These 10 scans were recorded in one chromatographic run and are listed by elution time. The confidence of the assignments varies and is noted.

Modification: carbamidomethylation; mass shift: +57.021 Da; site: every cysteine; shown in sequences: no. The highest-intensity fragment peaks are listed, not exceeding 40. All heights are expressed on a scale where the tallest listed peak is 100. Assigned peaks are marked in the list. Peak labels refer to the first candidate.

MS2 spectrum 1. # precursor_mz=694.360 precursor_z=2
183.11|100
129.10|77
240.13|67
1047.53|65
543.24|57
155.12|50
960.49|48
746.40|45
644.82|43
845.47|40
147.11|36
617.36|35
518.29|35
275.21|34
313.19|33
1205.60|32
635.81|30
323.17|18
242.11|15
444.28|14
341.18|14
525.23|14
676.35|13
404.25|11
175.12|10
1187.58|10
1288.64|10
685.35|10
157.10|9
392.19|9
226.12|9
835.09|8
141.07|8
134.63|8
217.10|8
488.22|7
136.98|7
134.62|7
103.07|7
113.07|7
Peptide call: no confident match

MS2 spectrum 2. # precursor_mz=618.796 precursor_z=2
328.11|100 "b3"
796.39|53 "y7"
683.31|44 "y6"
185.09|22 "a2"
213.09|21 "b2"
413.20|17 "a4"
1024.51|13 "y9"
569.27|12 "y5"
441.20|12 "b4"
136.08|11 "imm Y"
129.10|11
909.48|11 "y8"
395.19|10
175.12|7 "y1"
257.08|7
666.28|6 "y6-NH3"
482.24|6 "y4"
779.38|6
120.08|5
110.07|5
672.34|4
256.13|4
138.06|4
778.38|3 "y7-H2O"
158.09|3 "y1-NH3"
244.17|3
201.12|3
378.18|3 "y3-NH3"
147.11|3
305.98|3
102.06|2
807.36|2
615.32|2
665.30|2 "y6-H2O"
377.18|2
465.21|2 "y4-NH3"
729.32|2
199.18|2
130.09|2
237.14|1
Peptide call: [Delta:H(2)C(2)]-ADDIINSSGYR
Posterior probability: 85%
Next best: another sequence or form (confidence 15%)

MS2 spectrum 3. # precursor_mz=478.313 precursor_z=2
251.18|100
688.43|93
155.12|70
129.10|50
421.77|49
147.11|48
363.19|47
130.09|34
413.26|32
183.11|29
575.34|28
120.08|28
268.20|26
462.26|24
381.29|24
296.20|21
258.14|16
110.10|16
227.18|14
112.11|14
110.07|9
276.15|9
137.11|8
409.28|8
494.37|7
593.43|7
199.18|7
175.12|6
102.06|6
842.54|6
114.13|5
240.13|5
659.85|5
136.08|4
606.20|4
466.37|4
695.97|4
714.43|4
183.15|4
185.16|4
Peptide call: no peptide assigned

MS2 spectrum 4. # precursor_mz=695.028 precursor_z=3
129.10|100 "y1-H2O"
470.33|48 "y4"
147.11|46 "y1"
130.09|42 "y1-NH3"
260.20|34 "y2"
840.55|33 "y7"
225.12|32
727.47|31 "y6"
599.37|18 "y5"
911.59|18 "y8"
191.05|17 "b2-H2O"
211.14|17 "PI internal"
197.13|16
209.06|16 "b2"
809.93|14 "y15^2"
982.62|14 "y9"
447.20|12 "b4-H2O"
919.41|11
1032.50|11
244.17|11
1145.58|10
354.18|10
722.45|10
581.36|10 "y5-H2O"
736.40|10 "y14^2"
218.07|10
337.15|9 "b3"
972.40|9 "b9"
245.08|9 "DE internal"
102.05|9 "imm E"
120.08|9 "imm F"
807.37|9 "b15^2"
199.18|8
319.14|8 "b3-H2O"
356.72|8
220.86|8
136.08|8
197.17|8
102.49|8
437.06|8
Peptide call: EGKQFSSADEAALKEPIIK with a sodium ion in place of a proton (+21.982 Da) (unlocalised)
Posterior probability: 90%

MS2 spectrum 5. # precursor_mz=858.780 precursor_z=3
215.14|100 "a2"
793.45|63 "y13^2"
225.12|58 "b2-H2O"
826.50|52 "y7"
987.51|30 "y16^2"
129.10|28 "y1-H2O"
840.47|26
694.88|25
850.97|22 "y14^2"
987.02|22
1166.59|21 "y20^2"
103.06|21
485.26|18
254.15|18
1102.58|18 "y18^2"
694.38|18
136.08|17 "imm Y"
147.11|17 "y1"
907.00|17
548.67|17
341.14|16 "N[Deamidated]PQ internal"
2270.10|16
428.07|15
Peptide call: ELGATECIN[Deamidated]PQDYKKPIQEVLK
Posterior probability: 85%
Next best: another sequence or form (confidence 15%)

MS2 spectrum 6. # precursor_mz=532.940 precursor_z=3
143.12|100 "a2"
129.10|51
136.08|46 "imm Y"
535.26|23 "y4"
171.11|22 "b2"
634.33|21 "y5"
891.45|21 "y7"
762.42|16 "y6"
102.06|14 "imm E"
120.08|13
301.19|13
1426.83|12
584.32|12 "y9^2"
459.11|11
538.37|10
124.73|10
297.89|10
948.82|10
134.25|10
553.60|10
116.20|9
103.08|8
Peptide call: GLEEYLEKVCSIR via the M+1 peak
Posterior probability: 99%

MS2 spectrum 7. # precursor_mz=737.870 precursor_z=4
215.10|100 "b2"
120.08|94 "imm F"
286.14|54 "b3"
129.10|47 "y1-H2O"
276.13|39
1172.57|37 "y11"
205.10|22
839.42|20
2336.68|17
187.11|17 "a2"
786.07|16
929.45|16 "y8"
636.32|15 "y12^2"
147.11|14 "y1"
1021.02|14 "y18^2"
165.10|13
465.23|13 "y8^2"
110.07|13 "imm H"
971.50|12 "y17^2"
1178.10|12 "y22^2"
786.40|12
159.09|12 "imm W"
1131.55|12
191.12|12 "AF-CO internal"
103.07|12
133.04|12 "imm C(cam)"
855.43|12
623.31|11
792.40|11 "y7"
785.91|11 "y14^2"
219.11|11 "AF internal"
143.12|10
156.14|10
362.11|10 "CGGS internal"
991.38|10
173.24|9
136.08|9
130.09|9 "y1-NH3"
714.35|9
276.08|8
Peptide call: VDAFCGGSIVNEKWIVTAAHCVETGVK via the M+1 peak
Posterior probability: 90%

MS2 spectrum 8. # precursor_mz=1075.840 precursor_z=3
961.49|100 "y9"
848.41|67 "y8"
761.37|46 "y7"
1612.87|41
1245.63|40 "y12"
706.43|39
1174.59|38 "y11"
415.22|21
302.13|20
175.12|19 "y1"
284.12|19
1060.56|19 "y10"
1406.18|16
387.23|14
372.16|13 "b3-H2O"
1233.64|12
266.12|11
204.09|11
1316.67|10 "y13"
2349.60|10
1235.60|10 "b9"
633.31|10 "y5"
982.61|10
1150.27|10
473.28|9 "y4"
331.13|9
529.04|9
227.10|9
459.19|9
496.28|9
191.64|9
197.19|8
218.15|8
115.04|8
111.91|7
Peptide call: ELM[Oxidation]WNFRELSEN[Deamidated]SQQAANVLSGACGLQR
Posterior probability: 40%
Next best: ELM[Oxidation]WNFRELSENSQQAANVLSGACGLQR via the M+1 peak (confidence 25%); ELM[Oxidation]WNFRELSENSQ[Deamidated]QAANVLSGACGLQR (confidence 10%); ELM[Oxidation]WN[Deamidated]FRELSENSQQAANVLSGACGLQR (confidence 5%); another sequence or form (confidence 20%)
The 1 Da shift has two readings: isotope or deamidation.

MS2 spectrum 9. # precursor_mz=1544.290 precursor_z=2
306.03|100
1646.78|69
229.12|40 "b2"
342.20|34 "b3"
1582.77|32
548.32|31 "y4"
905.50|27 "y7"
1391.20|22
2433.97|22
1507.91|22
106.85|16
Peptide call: DILLPFQGQLDSIPVSNPSCPM[Oxidation]IPLYR via the M+1 peak
Posterior probability: 50%
Next best: another sequence or form (confidence 50%)

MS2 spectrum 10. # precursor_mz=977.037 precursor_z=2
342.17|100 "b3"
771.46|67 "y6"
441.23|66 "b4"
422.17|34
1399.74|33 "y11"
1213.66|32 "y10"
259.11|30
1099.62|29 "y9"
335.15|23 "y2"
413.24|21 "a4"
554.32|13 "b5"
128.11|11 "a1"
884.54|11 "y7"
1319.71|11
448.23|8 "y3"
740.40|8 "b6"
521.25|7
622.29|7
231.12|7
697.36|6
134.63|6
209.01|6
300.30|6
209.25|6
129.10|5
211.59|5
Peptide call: [Acetyl]-LADVLWNSQIPLLICR
Posterior probability: 90%

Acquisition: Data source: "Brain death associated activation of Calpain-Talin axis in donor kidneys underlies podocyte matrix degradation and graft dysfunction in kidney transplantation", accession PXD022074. The sample was taken from Homo sapiens. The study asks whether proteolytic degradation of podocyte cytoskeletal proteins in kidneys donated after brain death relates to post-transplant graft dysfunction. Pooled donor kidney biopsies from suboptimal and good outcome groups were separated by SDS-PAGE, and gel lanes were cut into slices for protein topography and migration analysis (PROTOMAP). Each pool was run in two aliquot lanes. Recorded for this sample: run type: fraction series; material: kidney cortex biopsy, pooled; fraction: gel slice 12. Protease for the digest: trypsin. Spectrometer: Q Exactive HF.